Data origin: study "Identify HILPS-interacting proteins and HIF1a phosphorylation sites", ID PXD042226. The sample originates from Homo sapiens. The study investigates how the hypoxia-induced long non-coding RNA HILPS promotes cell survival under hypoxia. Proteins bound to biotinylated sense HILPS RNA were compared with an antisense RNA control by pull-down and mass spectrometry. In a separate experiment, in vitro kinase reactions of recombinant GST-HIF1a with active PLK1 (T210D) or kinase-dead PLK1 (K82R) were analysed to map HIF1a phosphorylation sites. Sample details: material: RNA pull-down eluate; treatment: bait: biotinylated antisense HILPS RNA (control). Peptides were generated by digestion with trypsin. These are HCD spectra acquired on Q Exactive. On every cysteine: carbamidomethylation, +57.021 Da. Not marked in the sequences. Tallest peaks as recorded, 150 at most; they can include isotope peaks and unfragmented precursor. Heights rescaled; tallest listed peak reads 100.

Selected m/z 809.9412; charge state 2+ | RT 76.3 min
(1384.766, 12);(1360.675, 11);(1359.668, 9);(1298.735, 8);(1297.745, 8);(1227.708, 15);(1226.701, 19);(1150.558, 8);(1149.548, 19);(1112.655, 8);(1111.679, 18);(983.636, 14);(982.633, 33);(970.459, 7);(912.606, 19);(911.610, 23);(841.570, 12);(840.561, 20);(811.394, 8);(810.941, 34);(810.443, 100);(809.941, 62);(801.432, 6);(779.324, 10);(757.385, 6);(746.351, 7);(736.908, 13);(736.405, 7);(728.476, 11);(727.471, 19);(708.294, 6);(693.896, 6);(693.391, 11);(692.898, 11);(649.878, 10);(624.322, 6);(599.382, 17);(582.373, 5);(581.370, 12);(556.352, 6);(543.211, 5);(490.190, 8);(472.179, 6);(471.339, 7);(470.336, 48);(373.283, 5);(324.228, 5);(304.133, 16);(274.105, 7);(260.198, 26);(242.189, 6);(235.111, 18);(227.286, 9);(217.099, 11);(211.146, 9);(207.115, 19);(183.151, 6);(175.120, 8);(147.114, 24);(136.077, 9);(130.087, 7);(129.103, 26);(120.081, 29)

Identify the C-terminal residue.
Lysine [K].

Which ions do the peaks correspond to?
immonium F (120.081) | y1-H2O (129.103) | y1-NH3 (130.087) | y1 (147.114) | PI-CO internal (183.151) | a2 (207.115) | PI internal (211.146) | b2-H2O (217.099) | b2 (235.111) | y2-H2O (242.189) | y2 (260.198) | SAD internal (274.105) | b3-H2O (304.133) | PII internal (324.228) | y3 (373.283) | y4 (470.336) | y4 13C (471.339) | b5-H2O (490.190) | y10(2+) (556.352) | y5-H2O (581.370) | y5-H2O 13C (582.373) | y5 (599.382) | y13(2+) (692.898) | b7 (708.294) | y6 (727.471) | y6 13C (728.476) | y14(2+) (736.405) | b8 (779.324) | parent-NH3(2+) (801.432) | parent(2+) (809.941) | parent(2+) 13C (810.443) | parent(2+) 13C2 (810.941) | y7 (840.561) | y7 13C (841.570) | y8 (911.610) | y8 13C (912.606) | y9 (982.633) | y9 13C (983.636) | y10 (1111.679) | b11 (1149.548) | b11 13C (1150.558) | y11 (1226.701) | y11 13C (1227.708) | y12 (1297.745) | b13 (1359.668) | b13 13C (1360.675) | y13 (1384.766)

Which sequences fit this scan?
FSSADEAALKEPIIK, 99%

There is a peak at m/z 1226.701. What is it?
Ion: y11. m/z: 1226.701. Corresponds to the last 11 residues (DEAALKEPIIK), charge 1+.

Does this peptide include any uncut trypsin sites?
Missed cleavages: 1; C-terminal to K10.